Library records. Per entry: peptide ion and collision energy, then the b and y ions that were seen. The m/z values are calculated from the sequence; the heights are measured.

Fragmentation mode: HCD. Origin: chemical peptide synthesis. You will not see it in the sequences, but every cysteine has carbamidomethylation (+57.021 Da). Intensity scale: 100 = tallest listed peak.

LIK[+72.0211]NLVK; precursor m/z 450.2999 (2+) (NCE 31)
```text
- 147.113 = 32.25 (y1)
- 227.175 = 13.87 (b2)
- 246.181 = 13.31 (y2)
- 271.171 = 0.75 (b4 2+)
- 337.216 = 3.89 (y5 2+)
- 359.265 = 3.67 (y3)
- 393.758 = 11.88 (y6 2+)
- 427.292 = 4.11 (b3)
- 473.308 = 13.73 (y4)
- 541.334 = 8.58 (b4)
- 654.419 = 3.74 (b5)
- 673.424 = 100.00 (y5)
- 753.487 = 0.41 (b6)
- 786.508 = 33.23 (y6)
```

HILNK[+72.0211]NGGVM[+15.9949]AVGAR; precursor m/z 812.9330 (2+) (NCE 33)
```text
- 175.119 = 16.97 (y1)
- 251.150 = 100.00 (b2)
- 303.178 = 15.47 (y3)
- 364.234 = 21.55 (b3)
- 678.393 = 14.53 (b5)
- 833.430 = 14.90 (y9)
- 947.473 = 17.29 (y10)
- 1261.632 = 41.70 (y12)
- 1322.688 = 10.36 (b12)
- 1374.716 = 82.42 (y13)
- 1487.800 = 16.32 (y14)
```

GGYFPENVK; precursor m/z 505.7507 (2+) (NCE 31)
```text
- 115.050 = 4.45 (b2)
- 147.113 = 9.48 (y1)
- 246.181 = 4.25 (y2)
- 278.114 = 38.67 (b3)
- 293.663 = 12.13 (y5 2+)
- 360.224 = 10.33 (y3)
- 367.198 = 7.73 (y6 2+)
- 425.182 = 1.54 (b4)
- 477.240 = 0.89 (y8 2+)
- 489.267 = 7.61 (y4)
- 586.320 = 100.00 (y5)
- 733.388 = 28.52 (y6)
- 765.320 = 1.04 (b7)
- 864.389 = 0.43 (b8)
- 896.451 = 2.01 (y7)
- 953.473 = 0.32 (y8)
```

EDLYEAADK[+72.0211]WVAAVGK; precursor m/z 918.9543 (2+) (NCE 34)
```text
- 147.113 = 15.37 (y1)
- 204.134 = 61.91 (y2)
- 245.077 = 100.00 (b2)
- 303.203 = 26.90 (y3)
- 358.161 = 45.24 (b3)
- 374.240 = 33.67 (y4)
- 445.277 = 46.36 (y5)
- 521.224 = 8.47 (b4)
- 544.345 = 31.15 (y6)
- 650.267 = 8.58 (b5)
- 730.425 = 17.70 (y7)
- 930.541 = 12.26 (y8)
- 1045.568 = 22.35 (y9)
- 1116.605 = 26.76 (y10)
- 1187.642 = 38.50 (y11)
- 1316.684 = 24.13 (y12)
- 1479.748 = 15.98 (y13)
```

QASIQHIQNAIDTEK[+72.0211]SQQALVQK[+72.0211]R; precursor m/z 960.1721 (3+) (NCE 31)
```text
- 175.119 = 83.54 (y1)
- 200.103 = 33.69 (b2)
- 252.150 = 3.07 (y3 2+)
- 287.135 = 6.86 (b3)
- 375.235 = 21.63 (y2)
- 400.219 = 6.71 (b4)
- 453.743 = 1.17 (b8 2+)
- 457.775 = 1.31 (y7 2+)
- 503.294 = 100.00 (y3)
- 510.765 = 12.83 (b9 2+)
- 528.278 = 7.04 (b5)
- 546.283 = 20.84 (b10 2+)
- 565.320 = 2.05 (y9 2+)
- 602.362 = 77.10 (y4)
- 660.339 = 8.96 (b12 2+)
- 665.337 = 5.83 (b6)
- 665.378 = 8.69 (y10 2+)
- 715.446 = 42.63 (y5)
- 775.384 = 10.69 (b14 2+)
- 778.421 = 18.64 (b7)
- 786.483 = 76.32 (y6)
- 914.542 = 46.02 (y7)
- 918.958 = 0.56 (b16 2+)
- 1020.522 = 6.96 (b9)
- 1042.600 = 21.51 (y8)
- 1047.016 = 7.92 (b18 2+)
- 1082.535 = 7.81 (b19 2+)
- 1091.559 = 6.62 (b10)
- 1129.632 = 58.69 (y9)
- 1188.611 = 6.10 (b21 2+)
- 1204.643 = 9.77 (b11)
- 1319.670 = 10.97 (b12)
- 1329.749 = 23.10 (y10)
- 1352.699 = 4.49 (b23 2+)
- 1420.718 = 3.57 (b13)
- 1549.760 = 7.49 (b14)
- 1559.839 = 1.46 (y12)
- 1674.866 = 2.51 (y13)
- 1787.950 = 2.16 (y14)
```

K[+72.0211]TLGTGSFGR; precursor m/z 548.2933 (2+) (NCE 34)
```text
- 175.119 = 17.22 (y1)
- 232.140 = 3.95 (y2)
- 302.171 = 21.89 (b2)
- 312.659 = 0.51 (y6 2+)
- 379.209 = 2.92 (y3)
- 415.255 = 6.25 (b3)
- 466.241 = 4.41 (y4)
- 523.262 = 17.32 (y5)
- 624.310 = 15.34 (y6)
- 681.331 = 70.36 (y7)
- 794.416 = 100.00 (y8)
- 895.463 = 44.56 (y9)
```

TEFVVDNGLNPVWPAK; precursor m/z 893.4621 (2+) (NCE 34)
```text
- 147.113 = 23.36 (y1)
- 218.150 = 13.09 (y2)
- 231.098 = 99.95 (b2)
- 315.203 = 100.00 (y3)
- 378.166 = 74.41 (b3)
- 477.234 = 18.68 (b4)
- 501.282 = 39.84 (y4)
- 576.303 = 2.58 (b5)
- 691.330 = 2.11 (b6)
- 697.403 = 36.94 (y6)
- 811.446 = 11.79 (y7)
- 924.530 = 3.55 (y8)
- 981.552 = 8.80 (y9)
- 1095.595 = 11.25 (y10)
- 1210.621 = 22.80 (y11)
- 1309.690 = 19.17 (y12)
- 1408.758 = 7.34 (y13)
- 1555.827 = 2.46 (y14)
```

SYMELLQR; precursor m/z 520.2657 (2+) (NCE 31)
```text
- 175.119 = 29.15 (y1)
- 251.103 = 46.41 (b2)
- 265.176 = 1.16 (y4 2+)
- 303.178 = 9.69 (y2)
- 382.143 = 5.30 (b3)
- 395.218 = 2.43 (y6 2+)
- 416.262 = 20.28 (y3)
- 511.186 = 2.63 (b4)
- 529.346 = 43.09 (y4)
- 624.270 = 0.13 (b5)
- 658.388 = 54.15 (y5)
- 737.354 = 0.17 (b6)
- 789.429 = 100.00 (y6)
- 952.492 = 1.54 (y7)
```

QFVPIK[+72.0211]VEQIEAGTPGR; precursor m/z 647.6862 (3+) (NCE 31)
```text
- 165.100 = 2.08 (y3 2+)
- 175.119 = 14.14 (y1)
- 244.135 = 0.26 (y5 2+)
- 276.134 = 39.14 (b2)
- 329.193 = 90.48 (y3)
- 375.203 = 49.00 (b3)
- 393.231 = 50.29 (b6 2+)
- 400.717 = 1.58 (y8 2+)
- 430.241 = 33.15 (y4)
- 442.766 = 6.57 (b7 2+)
- 464.746 = 0.99 (y9 2+)
- 487.262 = 66.65 (y5)
- 507.287 = 1.73 (b8 2+)
- 529.267 = 4.34 (y10 2+)
- 558.299 = 86.47 (y6)
- 571.316 = 2.55 (b9 2+)
- 585.340 = 14.37 (b5)
- 627.858 = 6.69 (b10 2+)
- 687.342 = 100.00 (y7)
- 735.402 = 4.52 (y13 2+)
- 756.409 = 0.52 (b13 2+)
- 785.456 = 30.83 (b6)
- 800.426 = 45.92 (y8)
- 806.933 = 1.02 (b14 2+)
- 833.462 = 1.45 (y15 2+)
- 884.524 = 14.23 (b7)
- 928.485 = 34.23 (y9)
- 1013.567 = 9.80 (b8)
- 1057.527 = 16.50 (y10)
- 1141.625 = 5.75 (b9)
- 1156.596 = 3.91 (y11)
- 1254.709 = 1.98 (b10)
- 1356.712 = 3.01 (y12)
- 1383.752 = 0.74 (b11)
```

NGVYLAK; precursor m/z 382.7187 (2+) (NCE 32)
```text
- 136.074 = 27.27 (Y immonium)
- 147.113 = 23.62 (y1)
- 172.072 = 28.25 (b2)
- 218.150 = 50.29 (y2)
- 247.652 = 7.67 (y4 2+)
- 271.140 = 12.43 (b3)
- 297.186 = 1.67 (y5 2+)
- 331.234 = 29.57 (y3)
- 434.203 = 1.02 (b4)
- 494.297 = 100.00 (y4)
- 547.287 = 0.36 (b5)
- 593.366 = 11.71 (y5)
- 618.325 = 0.55 (b6)
- 650.387 = 26.46 (y6)
```

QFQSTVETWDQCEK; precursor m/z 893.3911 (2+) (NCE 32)
```text
- 147.113 = 100.00 (y1)
- 276.134 = 59.13 (b2)
- 276.155 = 8.74 (y2)
- 404.193 = 27.88 (b3)
- 436.186 = 36.43 (y3)
- 548.224 = 25.54 (y8 2+)
- 564.245 = 64.06 (y4)
- 592.273 = 13.26 (b5)
- 648.282 = 4.38 (y10 2+)
- 679.272 = 45.61 (y5)
- 865.351 = 35.91 (y6)
- 966.399 = 58.94 (y7)
- 1095.441 = 86.87 (y8)
- 1194.510 = 34.99 (y9)
- 1222.537 = 3.53 (b10)
- 1295.557 = 31.25 (y10)
- 1382.589 = 37.11 (y11)
- 1510.648 = 31.40 (y12)
```

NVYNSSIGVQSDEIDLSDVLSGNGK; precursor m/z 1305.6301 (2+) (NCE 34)
```text
- 147.113 = 15.19 (y1)
- 214.119 = 59.42 (b2)
- 318.177 = 31.37 (y3)
- 375.199 = 40.99 (y4)
- 377.182 = 70.56 (b3)
- 462.231 = 100.00 (y5)
- 575.315 = 73.14 (y6)
- 674.383 = 48.80 (y7)
- 789.410 = 32.81 (y8)
- 876.442 = 46.85 (y9)
- 989.526 = 58.01 (y10)
- 1104.553 = 62.84 (y11)
- 1346.680 = 33.79 (y13)
- 1548.739 = 36.43 (y15)
- 1676.797 = 27.54 (y16)
```

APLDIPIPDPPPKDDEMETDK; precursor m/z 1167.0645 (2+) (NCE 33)
```text
- 147.113 = 5.04 (y1)
- 169.097 = 10.21 (b2)
- 262.140 = 2.56 (y2)
- 282.181 = 7.01 (b3)
- 363.187 = 4.86 (y3)
- 397.208 = 63.57 (b4)
- 510.292 = 17.70 (b5)
- 607.345 = 8.20 (b6)
- 623.271 = 2.57 (y5)
- 652.787 = 15.53 (y11 2+)
- 701.314 = 32.96 (y12 2+)
- 720.429 = 2.66 (b7)
- 752.313 = 4.87 (y6)
- 867.340 = 5.51 (y7)
- 932.509 = 4.12 (b9)
- 982.367 = 3.30 (y8)
- 1207.515 = 16.46 (y10)
- 1304.568 = 21.47 (y11)
- 1401.620 = 100.00 (y12)
- 1613.700 = 3.35 (y14)
```